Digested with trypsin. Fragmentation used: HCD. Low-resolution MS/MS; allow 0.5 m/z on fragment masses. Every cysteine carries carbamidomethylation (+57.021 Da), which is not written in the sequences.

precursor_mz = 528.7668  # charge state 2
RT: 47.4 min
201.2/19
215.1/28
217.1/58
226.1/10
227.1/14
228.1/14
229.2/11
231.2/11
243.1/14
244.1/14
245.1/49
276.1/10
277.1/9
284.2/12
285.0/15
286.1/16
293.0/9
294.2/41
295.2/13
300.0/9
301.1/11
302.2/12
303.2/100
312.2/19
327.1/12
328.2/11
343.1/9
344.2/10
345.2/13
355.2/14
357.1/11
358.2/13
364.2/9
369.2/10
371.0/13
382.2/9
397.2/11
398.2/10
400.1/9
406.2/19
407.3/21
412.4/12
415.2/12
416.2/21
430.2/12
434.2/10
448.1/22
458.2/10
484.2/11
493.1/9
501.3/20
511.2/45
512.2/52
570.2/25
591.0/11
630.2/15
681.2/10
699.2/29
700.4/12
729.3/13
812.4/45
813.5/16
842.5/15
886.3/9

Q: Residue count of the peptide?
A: It has 8 residues.

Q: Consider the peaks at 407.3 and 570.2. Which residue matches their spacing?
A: They sit 162.9 apart, and that matches tyrosine (Y) (residue mass 163.1).

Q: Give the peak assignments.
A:
  217.1 a2
  227.1 b2-18
  245.1 b2
  276.1 y2-18
  294.2 y2
  358.2 b3
  407.3 y3
  570.2 y4
  699.2 y5
  700.4 y5 M+1
  812.4 y6
  813.5 y6 M+1

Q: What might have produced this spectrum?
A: {"DELEYLFK": 0.99}

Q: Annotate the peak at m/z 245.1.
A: The ion b2 gives the peak at m/z 245.1; it corresponds to the first 2 residues (DE), charge 1+.

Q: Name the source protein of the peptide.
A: 1-deoxy-D-xylulose-5-phosphate synthase (dxs, P54523), residues 202 to 209.

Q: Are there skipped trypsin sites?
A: The peptide contains none.

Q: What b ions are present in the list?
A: b2 and b3.